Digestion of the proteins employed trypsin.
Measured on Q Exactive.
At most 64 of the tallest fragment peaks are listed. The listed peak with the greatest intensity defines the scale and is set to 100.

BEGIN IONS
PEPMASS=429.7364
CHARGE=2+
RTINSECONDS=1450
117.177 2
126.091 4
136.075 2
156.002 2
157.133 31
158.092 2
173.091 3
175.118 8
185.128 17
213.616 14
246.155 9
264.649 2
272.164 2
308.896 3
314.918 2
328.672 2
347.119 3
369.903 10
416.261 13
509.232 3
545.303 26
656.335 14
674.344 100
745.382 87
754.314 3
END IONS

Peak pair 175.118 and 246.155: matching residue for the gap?
The peaks are 71.037 apart, matching alanine (A) with residue mass 71.037.

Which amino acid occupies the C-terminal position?
Arginine, i.e. R.

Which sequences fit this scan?
* LAEEK(+42.01)AR: 0.99

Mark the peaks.
- 126.09: immonium K(ac)-NH3
- 157.13: a(2)
- 158.09: y(1)-NH3
- 175.12: y(1)
- 185.13: b(2)
- 246.16: y(2)
- 328.67: y(5)-H2O++
- 416.26: y(3)
- 545.30: y(4)
- 656.34: y(5)-H2O
- 674.34: y(5)
- 745.38: y(6)

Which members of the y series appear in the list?
y1, y2, y3, y4, y5 and y6.

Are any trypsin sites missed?
Count: 0.

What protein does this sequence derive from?
Troponin T, fast skeletal muscle (Tnnt3, Q9QZ47), residues 135 to 141 (shared; other genes: 2).